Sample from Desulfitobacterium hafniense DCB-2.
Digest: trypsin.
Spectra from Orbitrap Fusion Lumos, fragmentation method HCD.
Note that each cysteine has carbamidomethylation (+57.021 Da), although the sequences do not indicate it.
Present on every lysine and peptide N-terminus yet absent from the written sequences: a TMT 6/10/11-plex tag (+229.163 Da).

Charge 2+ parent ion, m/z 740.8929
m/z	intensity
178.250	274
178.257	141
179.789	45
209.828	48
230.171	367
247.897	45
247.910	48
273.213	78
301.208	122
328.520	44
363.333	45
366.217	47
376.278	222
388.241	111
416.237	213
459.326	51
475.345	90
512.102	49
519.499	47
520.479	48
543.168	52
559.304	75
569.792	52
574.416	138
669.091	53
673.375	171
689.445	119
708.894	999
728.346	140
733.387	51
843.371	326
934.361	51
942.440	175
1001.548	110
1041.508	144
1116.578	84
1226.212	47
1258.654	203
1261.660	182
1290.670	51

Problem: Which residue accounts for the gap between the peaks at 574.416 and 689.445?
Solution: It works out to 115.029, which fits aspartate (D) (residue mass 115.027).

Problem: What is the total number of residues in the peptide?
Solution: It has 9 residues.

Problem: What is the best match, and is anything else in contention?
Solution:
- ADM(ox)NDDVVK 0.99

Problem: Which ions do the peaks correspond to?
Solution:
mz,ion
376.278,y1
475.345,y2
574.416,y3
689.445,y4
301.208,b1
416.237,b2
1001.548,y7-CH4SO
1116.578,y8-CH4SO
728.346,b5-CH4SO
843.371,b6-CH4SO
942.440,b7-CH4SO
1041.508,b8-CH4SO
273.213,a1
388.241,a2
708.894,precursor-CH4SO^2
230.171,tag ion

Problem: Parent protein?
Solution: Putative cell wall binding repeat 2-containing protein (Dhaf_4483, B8FWI6), residues 90 to 98.

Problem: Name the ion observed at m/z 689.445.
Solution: The identity of the m/z 689.445 peak is y4: the last 4 residues (DVVK), charge 1+.

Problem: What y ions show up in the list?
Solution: y1, y2, y3 and y4.

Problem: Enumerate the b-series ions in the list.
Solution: b1 and b2.